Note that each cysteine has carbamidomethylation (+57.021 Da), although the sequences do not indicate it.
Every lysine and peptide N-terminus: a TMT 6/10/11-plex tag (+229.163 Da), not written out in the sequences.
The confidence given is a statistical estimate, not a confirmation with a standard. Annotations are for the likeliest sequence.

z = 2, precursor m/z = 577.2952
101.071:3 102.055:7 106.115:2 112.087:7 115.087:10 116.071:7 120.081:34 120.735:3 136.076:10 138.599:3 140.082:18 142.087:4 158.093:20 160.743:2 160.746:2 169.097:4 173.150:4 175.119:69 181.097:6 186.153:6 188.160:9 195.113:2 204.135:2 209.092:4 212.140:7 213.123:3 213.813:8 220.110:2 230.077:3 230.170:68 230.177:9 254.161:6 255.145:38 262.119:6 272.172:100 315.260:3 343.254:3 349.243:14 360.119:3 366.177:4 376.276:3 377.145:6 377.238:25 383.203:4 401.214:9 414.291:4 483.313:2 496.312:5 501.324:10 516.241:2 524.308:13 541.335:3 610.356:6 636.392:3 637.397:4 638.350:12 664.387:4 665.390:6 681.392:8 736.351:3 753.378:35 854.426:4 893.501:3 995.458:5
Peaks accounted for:
175.119	y1
272.172	y2
401.214	y3
516.241	y4
377.238	b1
524.308	b2
638.350	b3
753.378	b4
158.093	y1-NH3
254.161	y2-H2O
255.145	y2-NH3
383.203	y3-H2O
736.351	b4-NH3
349.243	a1
496.312	a2
610.356	a3
230.077	int(ND)
262.119	int(FN)
377.145	int(FND)
102.055	immonium E
112.087	immonium R-NH3
120.081	immonium F
230.170	cleaved tag
ID: FFNDEPR
Reliability: very strong, 99%
Mods: only the fixed ones
Calculated monoisotopic mass: 1152.5767 Da
Bond coverage: 6 of 6
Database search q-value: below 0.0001
Observed mass: 1152.576 Da

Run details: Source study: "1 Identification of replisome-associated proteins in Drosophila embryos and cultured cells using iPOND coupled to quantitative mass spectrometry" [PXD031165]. Sample origin: Drosophila melanogaster. Experimental condition: material: whole embryos; time: 3-5 h after egg laying (post-MZT); extract: iPOND streptavidin pull-down of EdU-labelled nascent chromatin; multiplexed conditions: EdU pulse and thymidine chase replicates. The digest was prepared with trypsin. Fragmentation was done with HCD.